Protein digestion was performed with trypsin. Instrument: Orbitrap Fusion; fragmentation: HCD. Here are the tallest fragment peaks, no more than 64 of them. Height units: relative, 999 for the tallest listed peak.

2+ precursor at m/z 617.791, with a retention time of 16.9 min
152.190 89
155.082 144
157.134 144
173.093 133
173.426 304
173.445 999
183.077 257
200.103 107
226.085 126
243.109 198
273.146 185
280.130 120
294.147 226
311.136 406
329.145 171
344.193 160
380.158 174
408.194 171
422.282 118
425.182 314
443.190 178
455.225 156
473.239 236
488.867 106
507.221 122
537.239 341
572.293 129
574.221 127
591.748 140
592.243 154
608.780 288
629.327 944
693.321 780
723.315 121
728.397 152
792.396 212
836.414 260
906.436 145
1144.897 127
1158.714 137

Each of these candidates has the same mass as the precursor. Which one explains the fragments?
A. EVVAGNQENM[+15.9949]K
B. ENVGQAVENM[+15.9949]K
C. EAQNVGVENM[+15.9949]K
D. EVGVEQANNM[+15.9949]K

Choose C, EAQNVGVENM[+15.9949]K.

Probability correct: 99%
Assignments: 173.093 a2, 183.077 b2-H2O, 294.147 y2, 311.136 b3-H2O, 329.145 b3, 344.193 y3-CH4SO, 408.194 y3, 425.182 b4-H2O, 443.190 b4, 473.239 y4-CH4SO, 537.239 y4, 608.780 parent-H2O²⁺, 629.327 y6-CH4SO, 693.321 y6, 728.397 y7-CH4SO, 792.396 y7, 906.436 y8